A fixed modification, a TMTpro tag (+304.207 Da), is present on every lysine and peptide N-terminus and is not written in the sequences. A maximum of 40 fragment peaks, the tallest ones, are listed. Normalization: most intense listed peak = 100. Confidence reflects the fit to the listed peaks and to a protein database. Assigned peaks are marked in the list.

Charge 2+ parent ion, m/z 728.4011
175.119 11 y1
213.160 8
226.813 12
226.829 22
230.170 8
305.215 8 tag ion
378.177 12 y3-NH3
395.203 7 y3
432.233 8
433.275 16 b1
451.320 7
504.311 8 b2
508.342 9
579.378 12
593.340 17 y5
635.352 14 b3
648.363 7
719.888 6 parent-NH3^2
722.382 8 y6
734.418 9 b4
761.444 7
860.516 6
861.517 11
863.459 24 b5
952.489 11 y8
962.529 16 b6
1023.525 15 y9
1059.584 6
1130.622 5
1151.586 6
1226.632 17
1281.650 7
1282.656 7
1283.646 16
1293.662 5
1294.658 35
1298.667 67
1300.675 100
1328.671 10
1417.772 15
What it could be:
- QAMVEVVYGR (prob. 0.99)
Molecular formula: C58[13C]7H107N15[15N]2O18S; Theoretical neutral mass: 1454.7876 Da; Precursor error: +0.0 ppm; Bond coverage: 8 of 9; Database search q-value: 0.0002; Measured neutral mass: 1454.788 Da

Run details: Digestion protease: trypsin. Instrument of acquisition: Orbitrap Fusion Lumos.